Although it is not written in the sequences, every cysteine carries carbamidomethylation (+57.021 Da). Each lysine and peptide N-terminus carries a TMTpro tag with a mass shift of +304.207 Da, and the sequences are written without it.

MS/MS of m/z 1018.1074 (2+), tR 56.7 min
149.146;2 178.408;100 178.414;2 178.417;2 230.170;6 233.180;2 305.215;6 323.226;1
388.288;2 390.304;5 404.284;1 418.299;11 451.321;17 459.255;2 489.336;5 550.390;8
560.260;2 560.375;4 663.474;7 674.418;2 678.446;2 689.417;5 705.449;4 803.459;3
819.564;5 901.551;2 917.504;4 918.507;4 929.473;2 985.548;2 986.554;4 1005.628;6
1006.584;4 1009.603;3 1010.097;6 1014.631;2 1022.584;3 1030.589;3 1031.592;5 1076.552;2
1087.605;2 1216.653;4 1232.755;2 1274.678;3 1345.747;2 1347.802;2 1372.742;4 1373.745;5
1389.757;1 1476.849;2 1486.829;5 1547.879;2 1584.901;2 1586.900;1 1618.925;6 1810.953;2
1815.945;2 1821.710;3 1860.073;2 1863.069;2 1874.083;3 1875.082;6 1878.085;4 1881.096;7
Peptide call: IAAENNLGEGVIVK - 99%
Mods: only the fixed ones; Chemical formula: C78[13C]14H157N19[15N]4O27; Theoretical neutral mass: 2034.1970 Da; Mass error: +1.6 ppm; Share of listed intensity explained: 37%; Cleavages seen: 12 of 13; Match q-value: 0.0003
Fragment ions:
305.215 intact tag
390.304 a1
418.299 b1
451.321 y1
489.336 b2
550.390 y2
560.375 b3
663.474 y3
689.417 b4
803.459 b5
819.564 y5
917.504 b6
918.507 b6 iso1
1005.628 y7
1009.603 parent-NH3²⁺
1010.097 parent-NH3²⁺ iso1
1030.589 b7
1087.605 b8
1216.653 b9
1232.755 y9
1372.742 b11
1373.745 b11 iso1
1584.901 b13

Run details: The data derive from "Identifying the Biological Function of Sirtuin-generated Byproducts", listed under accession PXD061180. Derived from Homo sapiens. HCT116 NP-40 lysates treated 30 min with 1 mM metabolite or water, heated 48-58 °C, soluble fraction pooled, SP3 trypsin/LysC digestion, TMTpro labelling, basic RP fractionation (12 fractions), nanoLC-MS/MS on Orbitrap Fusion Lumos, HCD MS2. The peptides result from digestion with trypsin. Run on Orbitrap Fusion Lumos, fragmented with HCD.